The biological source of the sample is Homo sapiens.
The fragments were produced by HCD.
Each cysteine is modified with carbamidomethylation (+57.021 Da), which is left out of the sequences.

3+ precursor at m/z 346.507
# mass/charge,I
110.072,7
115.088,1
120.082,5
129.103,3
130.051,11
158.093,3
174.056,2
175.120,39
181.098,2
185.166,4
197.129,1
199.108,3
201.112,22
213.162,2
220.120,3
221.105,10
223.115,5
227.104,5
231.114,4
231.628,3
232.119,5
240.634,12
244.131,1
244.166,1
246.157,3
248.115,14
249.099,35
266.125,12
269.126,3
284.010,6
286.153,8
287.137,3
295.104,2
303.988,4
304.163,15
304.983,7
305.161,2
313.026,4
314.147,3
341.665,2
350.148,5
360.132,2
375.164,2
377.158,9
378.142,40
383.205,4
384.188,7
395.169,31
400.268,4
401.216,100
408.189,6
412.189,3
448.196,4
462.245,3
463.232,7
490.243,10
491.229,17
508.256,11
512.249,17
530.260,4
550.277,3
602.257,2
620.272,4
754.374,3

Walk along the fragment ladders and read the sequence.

The precursor is at m/z 346.507, its charge is 3+, and its neutral mass is 1036.499 Da.

For the y series, read from the C-terminus and start from water plus a proton (19.018):
y1 175.120: +156.102 = R
y2 304.163: +129.043 = E
y3 401.216: +97.053 = P
y4 530.260: +129.044 = E
MH+ minus the last y ion: 507.25 = residues left unassigned

The b ladder begins at 1.007 (a proton) and is read from the N-terminus:
b2 266.125: +265.118 = tentatively H + Q, order unknown
b3 395.169: +129.044 = E
b4 508.256: +113.087 = L/I

That gives <265.118>ELEPER; these steps do not settle the rest. I and L are not distinguished.

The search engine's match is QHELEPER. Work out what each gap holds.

- QH: calculated 265.117, observed 265.118
Calculated mass 1036.494 Da; observed 1036.499 Da.

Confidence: 0.99
Ions assigned:
  175.120 y1 +R
  304.163 y2 +E
  401.216 y3 +P
  201.112 y3^2
  530.260 y4 +E
  266.125 b2 +QH
  395.169 b3 +E
  508.256 b4 +L
  158.093 y1-17
  286.153 y2-18
  287.137 y2-17
  383.205 y3-18
  384.188 y3-17
  512.249 y4-18
  754.374 y6-18
  248.115 b2-18
  249.099 b2-17
  377.158 b3-18
  378.142 b3-17
  490.243 b4-18
  491.229 b4-17
  620.272 b5-17
  199.108 internal EP-28
  227.104 internal EP
  110.072 imm(H)